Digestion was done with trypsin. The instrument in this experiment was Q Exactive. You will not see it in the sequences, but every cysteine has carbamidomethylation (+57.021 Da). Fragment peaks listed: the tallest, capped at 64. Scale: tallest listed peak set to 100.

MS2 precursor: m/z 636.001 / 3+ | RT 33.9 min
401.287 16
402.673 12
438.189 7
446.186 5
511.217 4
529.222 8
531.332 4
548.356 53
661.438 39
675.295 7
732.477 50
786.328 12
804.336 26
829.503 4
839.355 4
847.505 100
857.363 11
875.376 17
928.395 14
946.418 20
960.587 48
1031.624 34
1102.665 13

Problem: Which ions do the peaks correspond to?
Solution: y3+ +LLR = 401.287, y4+ +F = 548.356, y5+ +L = 661.438, y6+ +A = 732.477, y7+ +D = 847.505, y8+ +L = 960.587, y9+ +A = 1031.624, y10+ +A = 1102.665, b5+ = 446.186, b7+ +TQ = 675.295, b8+ +E = 804.336, b9+ +A = 875.376, b10+ +A = 946.418, y4-NH3+ = 531.332, b6-H2O+ = 529.222, b8-H2O+ = 786.328, b9-H2O+ = 857.363, b10-H2O+ = 928.395

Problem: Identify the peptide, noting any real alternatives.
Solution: TGSEATQEAALDALFLLR
Chance of being right: 99%

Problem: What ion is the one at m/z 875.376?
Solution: The peak at m/z 875.376 comes from b9+, that is, the first 9 residues (TGSEATQEA), charge 1+.

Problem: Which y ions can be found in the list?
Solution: y3, y4, y5, y6, y7, y8, y9 and y10.

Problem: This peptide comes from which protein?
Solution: Protein CELLULOSE SYNTHASE INTERACTIVE 1 (CSI1, F4IIM1), residues 1964 to 1981 (other genes whose proteins hold it: 2).

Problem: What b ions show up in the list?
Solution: b5, b7, b8, b9 and b10.